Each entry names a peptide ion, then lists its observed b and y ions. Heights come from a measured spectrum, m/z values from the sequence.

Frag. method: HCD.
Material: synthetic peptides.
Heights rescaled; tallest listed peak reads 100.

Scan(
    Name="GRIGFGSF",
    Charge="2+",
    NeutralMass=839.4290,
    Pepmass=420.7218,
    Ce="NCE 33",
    ions=[
    (166.086, 100.0, "y(1)"),
    (214.130, 12.0, "b(2)"),
    (253.118, 21.0, "y(2)"),
    (327.214, 3.0, "b(3)"),
    (338.182, 1.0, "b(7)(2+)"),
    (384.235, 10.0, "b(4)"),
    (531.304, 21.0, "b(5)"),
    (588.325, 50.0, "b(6)"),
    (675.357, 45.0, "b(7)")
]
)

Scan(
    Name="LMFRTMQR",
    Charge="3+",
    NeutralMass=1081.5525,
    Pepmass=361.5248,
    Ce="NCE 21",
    ions=[
    (175.119, 2.0, "y(1)"),
    (245.132, 2.0, "b(2)"),
    (346.187, 1.0, "y(5)(2+)"),
    (419.721, 84.0, "y(6)(2+)"),
    (485.241, 100.0, "y(7)(2+)"),
    (535.266, 2.0, "y(4)")
]
)

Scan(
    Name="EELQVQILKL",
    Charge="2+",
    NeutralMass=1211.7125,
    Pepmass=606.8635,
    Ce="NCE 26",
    ions=[
    (132.102, 9.0, "y(1)"),
    (259.092, 51.0, "b(2)"),
    (260.197, 100.0, "y(2)"),
    (372.177, 12.0, "b(3)"),
    (373.281, 34.0, "y(3)"),
    (421.279, 7.0, "y(7)(2+)"),
    (477.821, 21.0, "y(8)(2+)"),
    (486.365, 33.0, "y(4)"),
    (500.235, 13.0, "b(4)"),
    (541.316, 2.0, "b(9)(2+)"),
    (599.304, 12.0, "b(5)"),
    (614.424, 64.0, "y(5)"),
    (713.492, 87.0, "y(6)"),
    (727.362, 9.0, "b(6)"),
    (840.446, 23.0, "b(7)"),
    (841.551, 61.0, "y(7)"),
    (953.530, 21.0, "b(8)"),
    (954.635, 59.0, "y(8)"),
    (1083.677, 4.0, "y(9)")
]
)

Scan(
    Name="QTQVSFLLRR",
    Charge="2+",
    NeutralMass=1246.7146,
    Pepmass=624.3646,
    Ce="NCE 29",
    ions=[
    (175.119, 100.0, "y(1)"),
    (230.114, 30.0, "b(2)"),
    (331.220, 5.0, "y(2)"),
    (358.172, 18.0, "b(3)"),
    (457.241, 5.0, "b(4)"),
    (509.811, 19.0, "y(8)(2+)"),
    (537.309, 5.0, "b(9)(2+)"),
    (560.335, 24.0, "y(9)(2+)"),
    (704.457, 5.0, "y(5)"),
    (791.489, 28.0, "y(6)"),
    (890.557, 17.0, "y(7)"),
    (1018.616, 15.0, "y(8)"),
    (1073.610, 35.0, "b(9)")
]
)

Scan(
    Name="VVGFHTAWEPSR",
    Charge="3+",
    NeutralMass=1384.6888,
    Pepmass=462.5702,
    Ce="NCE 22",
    ions=[
    (180.106, 2.0, "y(3)(2+)"),
    (199.144, 14.0, "b(2)"),
    (359.204, 10.0, "y(3)"),
    (488.246, 3.0, "y(4)"),
    (492.238, 9.0, "y(8)(2+)"),
    (514.253, 3.0, "b(9)(2+)"),
    (565.773, 1.0, "y(9)(2+)"),
    (594.283, 100.0, "y(10)(2+)"),
    (643.817, 31.0, "y(11)(2+)"),
    (674.326, 5.0, "y(5)"),
    (745.363, 4.0, "y(6)"),
    (846.410, 5.0, "y(7)"),
    (898.457, 2.0, "b(8)")
]
)

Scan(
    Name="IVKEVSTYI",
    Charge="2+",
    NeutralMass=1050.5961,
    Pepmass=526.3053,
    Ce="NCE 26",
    ions=[
    (132.102, 81.0, "y(1)"),
    (213.160, 34.0, "b(2)"),
    (295.165, 78.0, "y(2)"),
    (341.255, 3.0, "b(3)"),
    (379.226, 5.0, "b(7)(2+)"),
    (396.213, 5.0, "y(3)"),
    (420.229, 2.0, "y(7)(2+)"),
    (460.758, 8.0, "b(8)(2+)"),
    (470.297, 10.0, "b(4)"),
    (483.245, 8.0, "y(4)"),
    (569.366, 30.0, "b(5)"),
    (582.313, 1.0, "y(5)"),
    (656.398, 12.0, "b(6)"),
    (711.356, 1.0, "y(6)"),
    (757.445, 81.0, "b(7)"),
    (839.451, 100.0, "y(7)"),
    (920.509, 63.0, "b(8)"),
    (938.519, 23.0, "y(8)")
]
)